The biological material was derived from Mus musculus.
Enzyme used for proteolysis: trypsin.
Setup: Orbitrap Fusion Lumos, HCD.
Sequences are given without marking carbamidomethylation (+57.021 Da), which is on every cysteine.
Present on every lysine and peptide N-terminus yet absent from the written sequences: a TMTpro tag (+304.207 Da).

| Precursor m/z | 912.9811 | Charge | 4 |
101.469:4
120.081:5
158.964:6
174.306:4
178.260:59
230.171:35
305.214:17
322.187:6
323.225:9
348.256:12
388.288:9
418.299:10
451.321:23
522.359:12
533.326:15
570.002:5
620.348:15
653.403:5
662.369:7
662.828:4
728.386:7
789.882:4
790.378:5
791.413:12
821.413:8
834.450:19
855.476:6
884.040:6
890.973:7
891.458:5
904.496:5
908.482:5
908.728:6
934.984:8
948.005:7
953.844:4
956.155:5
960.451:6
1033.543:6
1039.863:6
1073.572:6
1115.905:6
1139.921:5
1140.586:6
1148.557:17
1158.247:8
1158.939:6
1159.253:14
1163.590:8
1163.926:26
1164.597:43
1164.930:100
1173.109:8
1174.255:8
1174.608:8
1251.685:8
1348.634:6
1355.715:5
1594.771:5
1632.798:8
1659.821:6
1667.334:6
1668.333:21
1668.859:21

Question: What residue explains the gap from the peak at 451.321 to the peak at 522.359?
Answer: With a residue mass of 71.037, alanine (A) matches the gap of 71.038.

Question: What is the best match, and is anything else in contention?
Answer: LDEELEDAEKNLGESEIRDAMMAK, 99%

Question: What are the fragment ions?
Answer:
| m/z | ion |
|---|---|
| 305.214 | tag ion |
| 418.299 | b1+ |
| 451.321 | y1+ |
| 522.359 | y2+ |
| 533.326 | b2+ |
| 620.348 | y8++ |
| 653.403 | y3+ |
| 662.369 | b3+ |
| 728.386 | y10++ |
| 791.413 | b4+ |
| 821.413 | y12++ |
| 834.450 | y17+++ |
| 855.476 | y5+ |
| 890.973 | b10++ |
| 904.496 | b5+ |
| 908.482 | parent-H2O++++ |
| 908.728 | parent-NH3++++ |
| 934.984 | y14++ |
| 948.005 | b11++ |
| 1033.543 | b6+ |
| 1148.557 | b7+ |
| 1348.634 | b9+ |

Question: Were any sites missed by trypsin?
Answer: 2; cleavage was missed after K10 and R18.

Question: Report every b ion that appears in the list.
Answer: b1, b2, b3, b4, b5, b6, b7, b9, b10 and b11.

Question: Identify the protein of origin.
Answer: 26S proteasome non-ATPase regulatory subunit 6 (Psmd6, Q99JI4), residues 84 to 107.

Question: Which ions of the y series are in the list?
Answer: y1, y2, y3, y5, y8, y10, y12, y14 and y17.